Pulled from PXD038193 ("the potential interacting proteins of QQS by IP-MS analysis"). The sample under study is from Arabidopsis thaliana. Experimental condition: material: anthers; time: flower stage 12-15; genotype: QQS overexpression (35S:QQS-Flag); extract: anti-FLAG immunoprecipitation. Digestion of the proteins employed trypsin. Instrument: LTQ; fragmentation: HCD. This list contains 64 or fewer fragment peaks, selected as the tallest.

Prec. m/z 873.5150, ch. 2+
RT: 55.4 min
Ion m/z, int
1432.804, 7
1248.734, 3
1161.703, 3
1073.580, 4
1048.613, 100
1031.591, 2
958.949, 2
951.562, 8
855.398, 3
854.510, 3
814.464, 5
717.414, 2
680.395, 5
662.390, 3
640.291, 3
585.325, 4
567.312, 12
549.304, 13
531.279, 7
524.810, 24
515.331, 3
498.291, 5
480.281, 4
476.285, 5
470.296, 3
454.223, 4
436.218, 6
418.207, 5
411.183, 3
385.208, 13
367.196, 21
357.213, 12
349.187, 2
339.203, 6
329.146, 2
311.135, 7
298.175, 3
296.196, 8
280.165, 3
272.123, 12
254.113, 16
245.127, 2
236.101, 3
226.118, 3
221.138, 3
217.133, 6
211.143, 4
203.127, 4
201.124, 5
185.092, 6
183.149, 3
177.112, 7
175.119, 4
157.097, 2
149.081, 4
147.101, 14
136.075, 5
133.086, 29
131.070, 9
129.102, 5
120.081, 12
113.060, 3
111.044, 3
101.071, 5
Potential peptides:
- LSIPSSIPPPLENLLR - almost certain, 99%
Modified residues: none
Mass error: +3.9 ppm
Explained intensity: 54%
Backbone bonds with an ion: 9 of 15
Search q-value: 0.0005
Stretches of unproven order: L1-S2, P4-S5, P10-E12, N13-L15
Annotation: 157.097 = internal-PS-CO; 175.119 = y1+; 183.149 = internal-IP-CO; 185.092 = internal-PS; 201.124 = b2+; 211.143 = internal-IP; 254.113 = internal-PSS-H2O; 272.123 = internal-PSS; 280.165 = internal-SIP-H2O; 296.196 = b3-H2O+; 298.175 = internal-SIP; 385.208 = internal-SIPS; 470.296 = a5+; 476.285 = y8++; 480.281 = b5-H2O+; 498.291 = b5+; 515.331 = y4+; 524.810 = y9++; 567.312 = b6-H2O+; 585.325 = b6+; 680.395 = b7-H2O+; 854.510 = y7+; 951.562 = y8+; 1031.591 = y9-NH3+; 1048.613 = y9+; 1161.703 = y10+; 1248.734 = y11+; 1432.804 = y13+